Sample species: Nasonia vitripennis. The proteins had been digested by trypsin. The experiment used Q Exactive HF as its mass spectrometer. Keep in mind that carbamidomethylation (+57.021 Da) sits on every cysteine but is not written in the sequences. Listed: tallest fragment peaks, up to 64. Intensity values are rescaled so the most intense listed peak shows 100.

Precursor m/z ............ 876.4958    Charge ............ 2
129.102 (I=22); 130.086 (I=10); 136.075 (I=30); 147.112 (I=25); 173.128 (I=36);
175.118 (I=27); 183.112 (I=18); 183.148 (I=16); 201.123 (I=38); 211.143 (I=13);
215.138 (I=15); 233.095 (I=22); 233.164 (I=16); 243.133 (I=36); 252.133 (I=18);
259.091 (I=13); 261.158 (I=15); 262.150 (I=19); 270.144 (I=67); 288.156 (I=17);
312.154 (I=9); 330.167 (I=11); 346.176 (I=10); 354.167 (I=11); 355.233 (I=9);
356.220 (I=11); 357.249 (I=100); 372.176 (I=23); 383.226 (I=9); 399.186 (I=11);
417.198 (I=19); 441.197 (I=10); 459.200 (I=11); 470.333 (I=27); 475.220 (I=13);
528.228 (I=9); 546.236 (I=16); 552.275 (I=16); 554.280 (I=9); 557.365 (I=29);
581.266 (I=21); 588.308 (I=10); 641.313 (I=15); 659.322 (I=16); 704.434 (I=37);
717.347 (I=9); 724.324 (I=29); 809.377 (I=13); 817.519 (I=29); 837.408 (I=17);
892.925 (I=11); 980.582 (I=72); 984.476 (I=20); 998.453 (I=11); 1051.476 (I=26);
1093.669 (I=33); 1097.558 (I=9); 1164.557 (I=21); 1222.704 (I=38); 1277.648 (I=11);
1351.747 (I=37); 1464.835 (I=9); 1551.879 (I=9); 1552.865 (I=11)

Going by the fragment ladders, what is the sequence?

Converting the precursor at m/z 876.4958 (2+) to neutral mass gives 1750.977 Da.

y series, C-terminal residue first, counted from water plus a proton (19.018):
y1 147.112: +128.094 = K
y3 357.249: +210.137 = possibly L/I + P (order not shown)
y4 470.333: +113.084 = L/I
y5 557.365: +87.032 = S
y6 704.434: +147.069 = F
y7 817.519: +113.085 = L/I
y8 980.582: +163.063 = Y
y9 1093.669: +113.087 = L/I
y10 1222.704: +129.035 = E
y11 1351.747: +129.043 = E
y12 1464.835: +113.088 = L/I
y13 1551.879: +87.044 = S
What is left from the last y ion to MH+: 200.11 = possibly L/I + S, or T + V (order not shown)

In the b series, reading runs from the N-terminus and begins at a proton (1.007):
b2 201.123: +200.116 = possibly L/I + S, or T + V (order not shown)
b3 288.156: +87.033 = S
b? 659.322: +371.166 = a gap, left open

Result: {200.116}SLEELYLFSL{210.137}K, incomplete where a mass is shown. L stands for leucine or isoleucine, which have the same mass.

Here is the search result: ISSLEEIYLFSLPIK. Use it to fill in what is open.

- IS: calculated 200.116, observed 200.116
- PI: calculated 210.137, observed 210.137
Whole peptide: calculated 1750.976 Da, measured 1750.977.

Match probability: 99%
Identified fragments: 129.102 (y1-H2O); 130.086 (y1-NH3); 136.075 (imm Y); 147.112 (y1); 173.128 (a2); 183.112 (b2-H2O); 183.148 (int LP-CO); 201.123 (b2); 211.143 (int LP); 215.138 (int LE-CO); 233.164 (int LF-CO); 243.133 (int LE); 259.091 (int EE); 261.158 (int LF); 270.144 (b3-H2O); 288.156 (b3); 312.154 (int SLE-H2O); 330.167 (int SLE); 354.167 (int LEE-H2O); 357.249 (y3); 372.176 (int LEE); 383.226 (b4-H2O); 417.198 (int SSLE); 470.333 (y4); 557.365 (y5); 641.313 (b6-H2O); 659.322 (b6); 704.434 (y6); 817.519 (y7); 980.582 (y8); 1093.669 (y9); 1222.704 (y10); 1351.747 (y11); 1464.835 (y12); 1551.879 (y13)